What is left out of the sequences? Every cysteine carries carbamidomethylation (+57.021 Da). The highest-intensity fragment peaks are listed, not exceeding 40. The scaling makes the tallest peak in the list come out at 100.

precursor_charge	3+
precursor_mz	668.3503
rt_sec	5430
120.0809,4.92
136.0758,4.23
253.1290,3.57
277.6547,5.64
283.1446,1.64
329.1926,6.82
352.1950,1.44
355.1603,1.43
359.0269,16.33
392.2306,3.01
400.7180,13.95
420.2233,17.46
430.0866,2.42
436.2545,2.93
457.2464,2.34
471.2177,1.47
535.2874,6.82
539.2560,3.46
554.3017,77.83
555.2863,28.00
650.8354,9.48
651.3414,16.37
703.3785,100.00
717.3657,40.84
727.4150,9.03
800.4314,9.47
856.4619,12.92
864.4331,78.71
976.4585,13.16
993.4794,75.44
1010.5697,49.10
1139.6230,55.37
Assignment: SPVPPGPAPPLQ(deam)FYPQGPR, 0.99
Molecular formula: C95H139N23O25; Monoisotopic mass: 2002.0312 Da; Precursor error: -1.1 ppm; Intensity explained: 83%; Cleavages seen: 9 of 18; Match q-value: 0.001; Species: Homo sapiens; Observed mass: 2002.029 Da; Order not fixed by the main ion series: S1-G6, P7-A8, P10-L11, G17-R19
Interpreted peaks: imm(F) at 120.0809 | imm(Y) at 136.0758 | y5²⁺ at 277.6547 | y3 at 329.1926 | int PPGPA at 420.2233 | y4 at 457.2464 | b6 at 535.2874 | y5 at 554.3017 | y11²⁺ at 650.8354 | b8 at 703.3785 | y6 at 717.3657 | b9 at 800.4314 | y7 at 864.4331 | y8-NH3 at 976.4585 | y8 at 993.4794 | b11 at 1010.5697 | b12 at 1139.6230

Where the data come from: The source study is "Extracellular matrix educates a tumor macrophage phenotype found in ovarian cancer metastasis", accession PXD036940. Material from Homo sapiens was analysed. Experimental condition: clinical group: ovarian cancer metastasis; extract: ECM enrichment, urea solubilization, trypsin digest. enzyme=trypsin. Note that the instrument was Q Exactive.